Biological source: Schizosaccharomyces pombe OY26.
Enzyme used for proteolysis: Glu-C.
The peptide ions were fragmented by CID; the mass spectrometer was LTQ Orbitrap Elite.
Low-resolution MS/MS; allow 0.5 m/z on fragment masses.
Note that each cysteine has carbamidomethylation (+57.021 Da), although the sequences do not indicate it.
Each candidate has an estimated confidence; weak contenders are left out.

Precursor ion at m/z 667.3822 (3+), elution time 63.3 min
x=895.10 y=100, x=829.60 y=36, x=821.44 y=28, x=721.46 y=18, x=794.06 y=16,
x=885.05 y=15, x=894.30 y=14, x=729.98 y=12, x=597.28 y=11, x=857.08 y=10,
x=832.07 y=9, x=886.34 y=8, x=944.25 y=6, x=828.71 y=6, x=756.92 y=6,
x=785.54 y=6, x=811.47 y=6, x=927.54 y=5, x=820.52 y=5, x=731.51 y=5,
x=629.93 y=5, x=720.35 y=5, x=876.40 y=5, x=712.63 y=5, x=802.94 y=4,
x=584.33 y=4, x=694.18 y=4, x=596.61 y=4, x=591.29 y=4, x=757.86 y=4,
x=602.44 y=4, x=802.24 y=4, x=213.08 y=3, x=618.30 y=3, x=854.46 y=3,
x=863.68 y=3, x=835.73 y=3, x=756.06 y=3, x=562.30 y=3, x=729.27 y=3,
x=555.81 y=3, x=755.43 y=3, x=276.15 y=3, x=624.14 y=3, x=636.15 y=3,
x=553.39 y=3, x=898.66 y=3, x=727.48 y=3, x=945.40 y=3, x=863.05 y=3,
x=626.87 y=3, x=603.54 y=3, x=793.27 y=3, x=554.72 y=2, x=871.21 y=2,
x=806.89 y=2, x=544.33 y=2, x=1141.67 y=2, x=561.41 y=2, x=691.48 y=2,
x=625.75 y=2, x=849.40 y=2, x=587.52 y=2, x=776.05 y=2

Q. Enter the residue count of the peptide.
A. 19 residues long.

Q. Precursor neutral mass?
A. Subtract 1.00728 from the m/z and multiply the result by 3: 1999.125 Da.

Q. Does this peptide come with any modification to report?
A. No modification to report.

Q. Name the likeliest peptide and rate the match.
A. {"LVMAQANVSRAKAVTALKE": "99%"}

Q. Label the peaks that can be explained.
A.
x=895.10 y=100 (?), x=829.60 y=36 (?), x=821.44 y=28 (?), x=721.46 y=18 (?), x=794.06 y=16 (?),
x=885.05 y=15 (?), x=894.30 y=14 (y17++), x=729.98 y=12 (?), x=597.28 y=11 (b6-NH3), x=857.08 y=10 (?),
x=832.07 y=9 (?), x=886.34 y=8 (?), x=944.25 y=6 (y18++), x=828.71 y=6 (?), x=756.92 y=6 (?),
x=785.54 y=6 (?), x=811.47 y=6 (?), x=927.54 y=5 (?), x=820.52 y=5 (?), x=731.51 y=5 (y7),
x=629.93 y=5 (?), x=720.35 y=5 (?), x=876.40 y=5 (?), x=712.63 y=5 (?), x=802.94 y=4 (?),
x=584.33 y=4 (?), x=694.18 y=4 (?), x=596.61 y=4 (?), x=591.29 y=4 (?), x=757.86 y=4 (?),
x=602.44 y=4 (?), x=802.24 y=4 (?), x=213.08 y=3 (b2), x=618.30 y=3 (?), x=854.46 y=3 (?),
x=863.68 y=3 (?), x=835.73 y=3 (?), x=756.06 y=3 (?), x=562.30 y=3 (?), x=729.27 y=3 (?),
x=555.81 y=3 (?), x=755.43 y=3 (?), x=276.15 y=3 (y2), x=624.14 y=3 (?), x=636.15 y=3 (?),
x=553.39 y=3 (?), x=898.66 y=3 (?), x=727.48 y=3 (?), x=945.40 y=3 (?), x=863.05 y=3 (b17++),
x=626.87 y=3 (?), x=603.54 y=3 (?), x=793.27 y=3 (?), x=554.72 y=2 (?), x=871.21 y=2 (?),
x=806.89 y=2 (?), x=544.33 y=2 (?), x=1141.67 y=2 (b11), x=561.41 y=2 (y5), x=691.48 y=2 (?),
x=625.75 y=2 (?), x=849.40 y=2 (?), x=587.52 y=2 (y11++), x=776.05 y=2 (?)